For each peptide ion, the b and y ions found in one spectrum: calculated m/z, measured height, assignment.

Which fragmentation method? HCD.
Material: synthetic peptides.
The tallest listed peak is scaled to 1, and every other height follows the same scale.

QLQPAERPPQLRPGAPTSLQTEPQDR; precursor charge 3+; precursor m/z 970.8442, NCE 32
<peaks>
175.119 / 0.750 "y1"
515.257 / 1.000 "y4"
707.899 / 0.250 "b12++"
1044.545 / 0.750 "y19++"
1198.638 / 1.000 "b22++"
1368.707 / 0.750 "b25++"
1496.734 / 0.250 "y14"
</peaks>

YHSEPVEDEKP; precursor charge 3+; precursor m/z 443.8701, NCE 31
<peaks>
116.071 / 0.380 "y1"
187.108 / 0.040 "y3++"
244.166 / 0.230 "y2"
259.106 / 0.050 "b4++"
301.130 / 0.900 "b2"
307.632 / 0.490 "b5++"
357.166 / 0.070 "b6++"
373.208 / 0.090 "y3"
388.162 / 0.200 "b3"
488.235 / 0.190 "y4"
517.204 / 1.000 "b4"
614.257 / 0.420 "b5"
617.278 / 0.460 "y5"
713.325 / 0.140 "b6"
</peaks>

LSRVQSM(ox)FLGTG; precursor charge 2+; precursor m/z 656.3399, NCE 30
<peaks>
177.087 / 0.480 "y2"
201.123 / 0.040 "b2"
234.108 / 0.200 "y3"
336.195 / 0.030 "b6++"
347.193 / 0.080 "y4"
357.224 / 0.080 "b3"
409.713 / 0.380 "b7++"
483.247 / 0.430 "b8++"
539.789 / 0.130 "b9++"
568.300 / 0.140 "b10++"
584.352 / 0.350 "b5"
671.383 / 0.140 "b6"
818.419 / 0.600 "b7"
965.487 / 1.000 "b8"
1078.571 / 0.740 "b9"
1135.593 / 0.370 "b10"
</peaks>

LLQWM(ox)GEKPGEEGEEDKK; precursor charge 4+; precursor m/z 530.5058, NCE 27
<peaks>
138.108 / 0.070 "y2++"
147.113 / 0.093 "y1"
227.175 / 0.465 "b2"
275.208 / 0.279 "y2"
353.174 / 0.070 "y6++"
355.234 / 0.116 "b3"
390.235 / 0.023 "y3"
417.696 / 0.047 "y7++"
477.891 / 0.047 "y13+++"
519.277 / 0.070 "y4"
526.903 / 0.140 "y14+++"
559.254 / 0.186 "y10++"
588.930 / 0.604 "y15+++"
623.302 / 0.093 "y11++"
631.616 / 1.000 "y16+++"
643.316 / 0.047 "b11++"
648.320 / 0.047 "y5"
658.303 / 0.023 "b17+++"
669.311 / 0.419 "y17+++"
687.823 / 0.023 "y12++"
705.341 / 0.093 "y6"
707.837 / 0.047 "b12++"
716.334 / 0.442 "y13++"
789.851 / 0.279 "y14++"
834.384 / 0.047 "y7"
882.891 / 0.256 "y15++"
1117.501 / 0.047 "y10"
</peaks>

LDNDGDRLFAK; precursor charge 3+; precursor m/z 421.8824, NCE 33
<peaks>
147.113 / 1.000 "y1"
183.113 / 0.240 "y3++"
218.150 / 0.310 "y2"
229.118 / 0.120 "b2"
317.705 / 0.040 "y5++"
365.218 / 0.080 "y3"
403.730 / 0.460 "y7++"
461.243 / 0.240 "y8++"
478.302 / 0.030 "y4"
518.265 / 0.230 "y9++"
523.749 / 0.050 "b9++"
575.778 / 0.300 "y10++"
634.404 / 0.100 "y5"
749.430 / 0.040 "y6"
786.338 / 0.110 "b7"
806.452 / 0.410 "y7"
921.479 / 0.410 "y8"
</peaks>